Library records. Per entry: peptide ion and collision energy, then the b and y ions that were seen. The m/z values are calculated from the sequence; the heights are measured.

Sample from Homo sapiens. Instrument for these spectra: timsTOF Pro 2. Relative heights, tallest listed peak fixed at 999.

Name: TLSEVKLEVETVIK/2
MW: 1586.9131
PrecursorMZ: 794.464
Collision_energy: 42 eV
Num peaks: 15
431.2137 987 b4
460.3130 925 y4
530.2820 679 b5
658.3770 407 b6
771.4611 567 b7
817.4666 370 y7
900.5037 419 b8
930.5506 567 y8
999.5721 987 b9
1058.6456 530 y9
1128.6146 987 b10
1157.7140 617 y10
1229.6624 456 b11
1328.7308 999 b12
1441.8148 579 b13

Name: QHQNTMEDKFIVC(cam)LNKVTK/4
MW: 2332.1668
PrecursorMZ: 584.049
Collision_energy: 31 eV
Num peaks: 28
248.1605 692 y2
266.1248 517 b2
347.2289 754 y3
394.1833 438 b3
431.7444 920 y7++
475.3239 824 y4
481.2786 675 y8++
508.2263 938 b4
556.7431 657 b9++
589.3668 762 y5
609.2739 902 b5
611.3549 999 y10++
630.2773 736 b10++
675.4023 946 y11++
686.8193 447 b11++
702.4509 587 y6
732.9158 868 y12++
736.3536 754 b12++
740.3145 561 b6
797.4371 219 y13++
816.3689 535 b13++
862.4815 543 y7
862.9573 561 y14++
869.3571 754 b7
961.5499 666 y8
984.3840 193 b8
1074.6340 648 y9
1221.7024 526 y10

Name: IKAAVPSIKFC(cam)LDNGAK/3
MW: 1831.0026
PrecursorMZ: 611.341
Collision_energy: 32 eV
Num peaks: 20
389.2143 246 y4
462.7158 438 y8++
526.7633 721 y9++
608.3495 721 b11++
617.3253 306 y6
664.8916 397 b12++
675.3477 506 y12++
724.8820 433 y13++
760.4005 360 y14++
777.3560 356 y7
780.4978 50 b8
795.9191 999 y15++
843.4558 233 b16++
859.9666 543 y16++
908.5928 283 b9
924.4244 534 y8
1052.5193 219 y9
1165.6034 169 y10
1252.6354 265 y11
1349.6882 347 y12

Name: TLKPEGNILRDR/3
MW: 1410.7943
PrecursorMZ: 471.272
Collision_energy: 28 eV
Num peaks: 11
343.2340 528 b3
422.2434 754 y7++
486.7647 575 y8++
535.2911 999 y9++
569.3293 735 b5
599.3386 877 y10++
655.8806 650 y11++
672.4152 236 y5
843.4796 434 y7
972.5221 556 y8
1069.5748 603 y9

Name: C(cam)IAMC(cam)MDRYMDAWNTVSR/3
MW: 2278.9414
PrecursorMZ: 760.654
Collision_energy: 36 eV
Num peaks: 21
274.1220 182 b2
345.1591 223 b3
361.2194 148 y3
462.2671 148 y4
576.3100 211 y5
601.2347 133 b9++
699.8328 185 y11++
724.2684 304 b11++
762.3893 258 y6
822.8665 168 y13++
833.4265 226 y7
852.8266 127 b13++
902.8818 481 y14++
948.4534 153 y8
960.3719 142 b15++
968.4020 579 y15++
1003.9207 999 y16++
1038.3988 110 b8
1060.4626 130 y17++
1079.4939 87 y9
1332.5026 162 b10

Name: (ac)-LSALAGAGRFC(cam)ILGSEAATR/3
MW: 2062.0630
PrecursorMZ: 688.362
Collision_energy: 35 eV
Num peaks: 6
626.3508 763 b7
758.9007 938 b15++
783.3963 999 y15++
818.9149 641 y16++
823.4219 580 b16++
875.4568 945 y17++

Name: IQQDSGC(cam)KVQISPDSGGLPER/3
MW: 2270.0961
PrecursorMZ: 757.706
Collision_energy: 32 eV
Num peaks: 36
242.1499 304 b2
370.2085 442 b3
401.2143 227 y3
464.2302 905 y9++
485.2354 94 b4
507.7462 999 y10++
508.7451 566 b9++
564.2882 81 y11++
571.3198 206 y5
572.2675 184 b5
572.7744 369 b10++
628.3175 223 y12++
628.3413 163 y6
629.3165 454 b11++
672.8325 412 b12++
677.8517 330 y13++
715.3734 279 y7
778.8723 364 b14++
789.3196 94 b7
822.3883 433 b15++
830.4003 154 y8
850.4252 232 y16++
893.9412 270 y17++
917.4146 326 b8
927.4531 660 y9
935.9518 399 b18++
951.4547 304 y18++
1014.4850 626 y10
1015.4840 810 y19++
1016.4830 283 b9
1079.5133 81 y20++
1127.5691 214 y11
1144.5415 300 b10
1255.6277 339 y12
1257.6256 386 b11
1344.6576 313 b12

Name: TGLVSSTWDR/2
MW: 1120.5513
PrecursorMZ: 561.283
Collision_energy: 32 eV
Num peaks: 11
272.1605 477 b3
290.1459 327 y2
458.2609 396 b5
476.2252 368 y3
577.2729 138 y4
646.3406 356 b7
664.3049 379 y5
751.3369 999 y6
850.4053 672 y7
963.4894 321 y8
1020.5109 144 y9

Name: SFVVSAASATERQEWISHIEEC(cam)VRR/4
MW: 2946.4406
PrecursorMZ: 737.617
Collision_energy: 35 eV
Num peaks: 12
235.1077 718 b2
334.1761 999 b3
360.1845 755 y5++
433.2445 546 b4
520.2766 312 b5
591.3137 333 b6
649.8353 619 y10++
662.3508 219 b7
732.3599 260 b14++
749.3828 229 b8
848.4043 343 y6
961.4884 187 y7

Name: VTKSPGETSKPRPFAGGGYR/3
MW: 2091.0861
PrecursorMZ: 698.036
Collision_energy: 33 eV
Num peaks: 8
416.2504 558 b4
452.2252 355 y4
697.3704 369 y13++
699.3672 999 b7
824.4050 478 y8
838.9288 673 y16++
882.4448 384 y17++
946.4923 261 y18++

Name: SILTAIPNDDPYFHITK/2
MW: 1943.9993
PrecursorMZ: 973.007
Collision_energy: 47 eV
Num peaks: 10
314.2074 831 b3
415.2551 999 b4
486.2922 975 b5
599.3763 734 b6
905.4880 457 y7
925.4989 602 b9
1020.5149 421 y8
1135.5419 614 y9
1346.6376 746 y11
1459.7216 217 y12

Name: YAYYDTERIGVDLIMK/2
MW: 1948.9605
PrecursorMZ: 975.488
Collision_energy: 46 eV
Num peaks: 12
391.2374 999 y3
398.1711 592 b3
504.3214 611 y4
619.3484 675 y5
888.5223 176 y8
1044.6234 537 y9
1173.6660 342 y10
1175.5367 574 b9
1389.7406 444 y12
1446.6536 398 b12
1552.8040 278 y13
1672.8218 204 b14

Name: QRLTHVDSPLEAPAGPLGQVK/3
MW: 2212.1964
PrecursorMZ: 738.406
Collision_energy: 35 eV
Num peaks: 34
398.2510 148 b3
425.7301 228 b7++
431.2613 204 y4
433.7584 996 y9++
469.2462 266 b8++
469.2769 219 y10++
499.2987 148 b4
517.7725 408 b9++
574.3146 319 b10++
636.3576 316 b5
638.8359 491 b11++
638.8666 160 y13++
641.3981 239 y6
674.3544 449 b12++
682.3826 239 y14++
698.4196 145 y7
722.8808 189 b13++
735.4260 59 b6
758.3994 334 b14++
769.4567 222 y8
786.9101 245 b15++
850.4530 272 b7
857.9598 307 y17++
866.5095 999 y9
908.4836 269 y18++
937.4850 133 b8
937.5466 307 y10
1034.5377 201 b9
1066.5891 65 y11
1147.6218 165 b10
1179.6732 106 y12
1276.6644 195 b11
1276.7260 74 y13
1347.7015 281 b12